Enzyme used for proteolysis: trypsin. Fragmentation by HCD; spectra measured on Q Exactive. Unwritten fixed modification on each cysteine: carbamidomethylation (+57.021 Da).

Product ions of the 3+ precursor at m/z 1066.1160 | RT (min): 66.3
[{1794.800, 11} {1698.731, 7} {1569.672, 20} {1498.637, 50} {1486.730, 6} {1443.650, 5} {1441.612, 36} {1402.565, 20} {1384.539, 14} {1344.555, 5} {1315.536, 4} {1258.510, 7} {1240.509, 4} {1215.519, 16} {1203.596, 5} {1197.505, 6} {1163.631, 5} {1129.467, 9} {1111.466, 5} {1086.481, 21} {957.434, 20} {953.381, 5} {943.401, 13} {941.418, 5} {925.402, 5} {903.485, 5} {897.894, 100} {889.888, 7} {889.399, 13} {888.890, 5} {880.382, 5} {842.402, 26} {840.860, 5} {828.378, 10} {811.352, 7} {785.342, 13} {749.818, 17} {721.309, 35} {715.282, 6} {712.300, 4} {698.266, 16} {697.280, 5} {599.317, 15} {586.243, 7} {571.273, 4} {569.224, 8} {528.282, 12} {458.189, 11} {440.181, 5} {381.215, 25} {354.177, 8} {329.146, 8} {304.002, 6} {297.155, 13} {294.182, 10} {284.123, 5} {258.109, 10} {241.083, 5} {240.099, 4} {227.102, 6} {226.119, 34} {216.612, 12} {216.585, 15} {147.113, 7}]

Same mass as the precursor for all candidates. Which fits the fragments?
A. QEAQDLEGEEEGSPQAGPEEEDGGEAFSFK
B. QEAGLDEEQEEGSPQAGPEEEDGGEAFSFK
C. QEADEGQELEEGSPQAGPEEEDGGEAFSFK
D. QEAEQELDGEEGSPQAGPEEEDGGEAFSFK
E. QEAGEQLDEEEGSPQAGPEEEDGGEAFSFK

D, which is QEAEQELDGEEGSPQAGPEEEDGGEAFSFK. Matching b and y ions: 26 for A, 26 for B, 26 for C, 31 for D and 26 for E.

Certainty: 0.99
Peak assignments: 897.89 y17++; 1498.64 y14; 1441.61 y13; 721.31 y13++; 226.12 int PQ; 842.40 y8; 381.22 y3; 1086.48 y10; 1402.57 b13; 957.43 y9; 1569.67 y15; 749.82 y14++; 1215.52 y11; 698.27 b6-NH3; 599.32 y5; 1384.54 b13-H2O; 943.40 b8; 297.16 int PQA; 785.34 y15++; 528.28 y4; 458.19 b4; 1794.80 y17; 258.11 b2; 294.18 y2; 828.38 b7; 1129.47 b10; 329.15 b3; 354.18 int PQAG; 569.22 b5-NH3; 147.11 y1; 811.35 b7-NH3; 1698.73 b16; 586.24 b5; 1258.51 b11; 227.10 int PE; 715.28 b6; 1197.51 y11-H2O; 440.18 b4-H2O; 941.42 y18++; 925.40 b8-H2O; 888.89 y17-H2O++; 241.08 b2-NH3; 697.28 b6-H2O; 284.12 int GPE; 1344.56 y12; 840.86 y16-NH3++; 1111.47 b10-H2O; 240.10 b2-H2O; 1315.54 b12; 712.30 y13-H2O++; 1240.51 b11-H2O